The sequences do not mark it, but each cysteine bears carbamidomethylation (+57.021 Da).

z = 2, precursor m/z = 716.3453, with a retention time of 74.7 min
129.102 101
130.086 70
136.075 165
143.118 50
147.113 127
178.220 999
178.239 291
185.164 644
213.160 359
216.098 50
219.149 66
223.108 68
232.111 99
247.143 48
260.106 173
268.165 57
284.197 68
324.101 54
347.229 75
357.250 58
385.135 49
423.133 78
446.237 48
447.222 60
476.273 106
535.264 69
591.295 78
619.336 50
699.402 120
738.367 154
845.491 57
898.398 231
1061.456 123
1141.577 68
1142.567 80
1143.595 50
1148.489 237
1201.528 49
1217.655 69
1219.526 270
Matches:
* VLASYCFDESIK (prob. 99%)
Formula: C64H98N14O21S | Mass error: +0.6 ppm | Explained intensity: 53% | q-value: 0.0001 | Precursor neutral mass: 1430.676 Da | Residues whose order the peaks leave open: V1-L2, S10-I11
Fragment ions:
129.102 101 y1-18
130.086 70 y1-17
136.075 165 imm Y
143.118 50 unknown
147.113 127 y1
178.220 999 unknown
178.239 291 unknown
185.164 644 a2
213.160 359 b2
216.098 50 unknown
219.149 66 unknown
223.108 68 unknown
232.111 99 unknown
247.143 48 unknown
260.106 173 unknown
268.165 57 unknown
284.197 68 b3
324.101 54 internal YC
347.229 75 y3
357.250 58 unknown
385.135 49 unknown
423.133 78 internal CFD
446.237 48 unknown
447.222 60 unknown
476.273 106 y4
535.264 69 unknown
591.295 78 y5
619.336 50 unknown
699.402 120 unknown
738.367 154 y6
845.491 57 unknown
898.398 231 y7
1061.456 123 y8
1141.577 68 unknown
1142.567 80 unknown
1143.595 50 unknown
1148.489 237 y9
1201.528 49 y10-18
1217.655 69 unknown
1219.526 270 y10

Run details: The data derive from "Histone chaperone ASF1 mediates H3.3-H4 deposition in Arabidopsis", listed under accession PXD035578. This one is from Arabidopsis thaliana. The sample: strain: Col-0; method: IP-MS, 140 min gradient, Orbitrap. The peptides result from digestion with trypsin. The fragments were produced by HCD.